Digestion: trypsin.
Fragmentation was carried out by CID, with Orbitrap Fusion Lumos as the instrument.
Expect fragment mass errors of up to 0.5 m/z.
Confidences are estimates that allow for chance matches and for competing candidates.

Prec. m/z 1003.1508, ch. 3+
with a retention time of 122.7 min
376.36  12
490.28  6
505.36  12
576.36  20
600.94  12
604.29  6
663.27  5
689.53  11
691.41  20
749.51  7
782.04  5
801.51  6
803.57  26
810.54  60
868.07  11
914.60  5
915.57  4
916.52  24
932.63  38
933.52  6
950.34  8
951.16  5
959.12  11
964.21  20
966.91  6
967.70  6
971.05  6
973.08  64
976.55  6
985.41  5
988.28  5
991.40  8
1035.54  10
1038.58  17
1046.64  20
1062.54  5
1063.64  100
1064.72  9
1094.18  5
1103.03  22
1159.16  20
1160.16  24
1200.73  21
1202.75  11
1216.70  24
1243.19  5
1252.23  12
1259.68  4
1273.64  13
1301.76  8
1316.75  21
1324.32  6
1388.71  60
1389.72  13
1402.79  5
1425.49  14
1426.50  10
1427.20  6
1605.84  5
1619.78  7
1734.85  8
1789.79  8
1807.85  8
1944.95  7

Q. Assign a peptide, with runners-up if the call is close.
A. (+229.16)-MENSPQFPIDGC(+57.02)TTHMENLAEK(+229.16) (prob. 0.99)

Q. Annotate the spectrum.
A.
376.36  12 y1
490.28  6 b2
505.36  12 y2
576.36  20 y3 or a3
600.94  12 y8^2+
604.29  6 b3
663.27  5 ?
689.53  11 y4
691.41  20 b4
749.51  7 ?
782.04  5 y11^2+
801.51  6 y12-18^2+
803.57  26 y5
810.54  60 y12^2+
868.07  11 y13^2+
914.60  5 y6-18
915.57  4 ?
916.52  24 b6
932.63  38 y6
933.52  6 y6 M+1
950.34  8 ?
951.16  5 ?
959.12  11 ?
964.21  20 b15-18^2+ or y15-18^2+
966.91  6 ?
967.70  6 ?
971.05  6 ?
973.08  64 y15^2+ or b15^2+
976.55  6 ?
985.41  5 ?
988.28  5 ?
991.40  8 ?
1035.54  10 a7
1038.58  17 b16^2+
1046.64  20 y16^2+ or y7-17
1062.54  5 ?
1063.64  100 y7
1064.72  9 y7 M+1
1094.18  5 b17-18^2+
1103.03  22 b17^2+
1159.16  20 y18^2+
1160.16  24 b18^2+
1200.73  21 y8
1202.75  11 y19^2+
1216.70  24 b19^2+
1243.19  5 b20-18^2+
1252.23  12 b20^2+
1259.68  4 y20^2+
1273.64  13 b9
1301.76  8 y9
1316.75  21 b21^2+
1324.32  6 y21^2+
1388.71  60 b10
1389.72  13 b10 M+1
1402.79  5 y10
1425.49  14 ?
1426.50  10 ?
1427.20  6 ?
1605.84  5 b12
1619.78  7 y12
1734.85  8 y13
1789.79  8 b14-18
1807.85  8 b14
1944.95  7 ?

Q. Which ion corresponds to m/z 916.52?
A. The ion b6 gives the peak at m/z 916.52; it corresponds to the first 6 residues (MENSPQ), charge 1+.

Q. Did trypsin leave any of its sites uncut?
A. Count: 0.

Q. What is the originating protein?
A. Metal transporter CNNM4 (CNNM4, Q6P4Q7), residues 725 to 746.